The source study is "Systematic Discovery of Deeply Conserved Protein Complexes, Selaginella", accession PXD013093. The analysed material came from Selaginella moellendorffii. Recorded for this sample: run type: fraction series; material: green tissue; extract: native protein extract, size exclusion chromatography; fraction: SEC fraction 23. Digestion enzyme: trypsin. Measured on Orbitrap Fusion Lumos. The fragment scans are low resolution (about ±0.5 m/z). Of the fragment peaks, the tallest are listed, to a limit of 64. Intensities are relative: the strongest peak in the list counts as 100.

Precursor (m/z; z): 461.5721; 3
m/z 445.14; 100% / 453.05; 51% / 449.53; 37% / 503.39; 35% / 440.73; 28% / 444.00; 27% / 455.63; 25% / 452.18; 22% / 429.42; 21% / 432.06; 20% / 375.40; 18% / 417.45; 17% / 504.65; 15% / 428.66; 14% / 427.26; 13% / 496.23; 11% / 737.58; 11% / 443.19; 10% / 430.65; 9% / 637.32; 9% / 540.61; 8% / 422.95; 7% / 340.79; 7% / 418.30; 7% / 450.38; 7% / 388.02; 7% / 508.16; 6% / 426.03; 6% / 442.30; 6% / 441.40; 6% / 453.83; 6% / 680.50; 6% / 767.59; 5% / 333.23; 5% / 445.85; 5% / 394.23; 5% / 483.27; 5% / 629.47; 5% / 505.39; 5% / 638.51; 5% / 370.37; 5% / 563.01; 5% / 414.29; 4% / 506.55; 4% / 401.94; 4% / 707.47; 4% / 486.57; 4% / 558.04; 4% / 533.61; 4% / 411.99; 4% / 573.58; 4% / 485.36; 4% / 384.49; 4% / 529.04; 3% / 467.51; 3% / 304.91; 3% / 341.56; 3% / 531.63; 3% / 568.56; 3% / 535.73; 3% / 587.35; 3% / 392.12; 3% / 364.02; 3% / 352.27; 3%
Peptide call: IKHDADSIQAER
Certainty: strong
Modifications: none
Chemical formula: C57H95N19O21
Precursor mass error: -0.4 ppm
Explained intensity: 29%
Bond coverage: 3 of 11
Neutral mass: 1381.694 Da
Order taken from the database: I1-D4, A5-I8, A10-R12
Ions assigned: b8²⁺ (440.73) | y8²⁺ (445.14) | precursor-H2O³⁺ (455.63) | y4 (503.39) | b9²⁺ (504.65)